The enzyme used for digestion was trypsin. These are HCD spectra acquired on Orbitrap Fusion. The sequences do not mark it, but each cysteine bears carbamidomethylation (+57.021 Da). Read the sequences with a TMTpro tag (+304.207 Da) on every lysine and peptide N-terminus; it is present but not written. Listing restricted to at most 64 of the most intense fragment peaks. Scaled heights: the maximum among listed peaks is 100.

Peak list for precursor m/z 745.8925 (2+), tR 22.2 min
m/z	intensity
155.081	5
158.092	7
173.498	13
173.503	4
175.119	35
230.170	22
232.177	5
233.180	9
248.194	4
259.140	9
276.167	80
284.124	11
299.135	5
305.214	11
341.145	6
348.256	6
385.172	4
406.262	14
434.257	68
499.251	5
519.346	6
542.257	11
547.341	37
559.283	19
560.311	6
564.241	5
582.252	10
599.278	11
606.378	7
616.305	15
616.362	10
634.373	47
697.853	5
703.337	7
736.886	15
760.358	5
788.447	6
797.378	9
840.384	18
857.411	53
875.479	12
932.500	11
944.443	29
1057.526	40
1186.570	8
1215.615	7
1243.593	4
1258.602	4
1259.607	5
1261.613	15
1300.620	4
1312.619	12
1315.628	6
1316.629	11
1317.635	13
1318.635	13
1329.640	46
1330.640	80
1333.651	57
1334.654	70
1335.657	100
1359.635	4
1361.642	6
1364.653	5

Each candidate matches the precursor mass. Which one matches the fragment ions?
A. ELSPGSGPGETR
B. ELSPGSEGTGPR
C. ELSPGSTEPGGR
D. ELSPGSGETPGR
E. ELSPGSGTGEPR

A

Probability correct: 99%
Fragment ions: y2 (276.167), b1 (434.257), y9 (857.411), b3 (634.373), y11 (1057.526), b2 (547.341), y1 (175.119), y10 (944.443), y5 (559.283), y9-NH3 (840.384), y6 (616.305), parent-H2O^2 (736.886), a1 (406.262), b6 (875.479), internal PGE (284.124), tag ion (305.214), y5-NH3 (542.257), y6-NH3 (599.278), b7 (932.500), b3-H2O (616.362), y2-NH3 (259.140), y1-NH3 (158.092), y7 (703.337), b10 (1215.615), a3 (606.378), a2 (519.346), internal GPGE (341.145), b5 (788.447), y8 (760.358), internal PG (155.081), internal PGSG (299.135), internal PGET (385.172)